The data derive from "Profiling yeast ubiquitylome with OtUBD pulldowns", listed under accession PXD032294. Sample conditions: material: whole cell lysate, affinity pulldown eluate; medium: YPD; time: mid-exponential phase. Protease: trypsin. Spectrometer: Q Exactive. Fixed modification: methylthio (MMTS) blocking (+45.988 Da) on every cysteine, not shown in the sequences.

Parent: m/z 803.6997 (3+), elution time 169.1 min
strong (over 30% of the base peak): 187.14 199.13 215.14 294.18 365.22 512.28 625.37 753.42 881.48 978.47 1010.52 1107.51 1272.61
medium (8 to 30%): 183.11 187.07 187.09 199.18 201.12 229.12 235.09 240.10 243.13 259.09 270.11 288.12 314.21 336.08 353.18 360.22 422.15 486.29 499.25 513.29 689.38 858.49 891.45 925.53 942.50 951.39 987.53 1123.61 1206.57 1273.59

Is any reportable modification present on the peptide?
None to report.

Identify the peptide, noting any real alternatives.
GETEEEYLWCIEQQLFAFK
Confidence: almost certain

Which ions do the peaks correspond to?
183.11 y3^2, 187.07 b2, 215.14 int IE-CO, 243.13 int IE, 259.09 int EE, 270.11 b3-H2O, 288.12 b3, 294.18 y2, 336.08 int WC, 365.22 y3, 422.15 int EEY, 499.25 int IEQQ, 512.28 y4, 625.37 y5, 753.42 y6, 881.48 y7, 951.39 b8, 1010.52 y8, 1123.61 y9, 1272.61 y10

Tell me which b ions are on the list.
b2, b3 and b8.

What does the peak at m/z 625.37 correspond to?
m/z 625.37 = y5; the last 5 residues (LFAFK), charge 1+.

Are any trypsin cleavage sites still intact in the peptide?
No missed sites.

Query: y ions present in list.
y2, y3, y4, y5, y6, y7, y8, y9 and y10.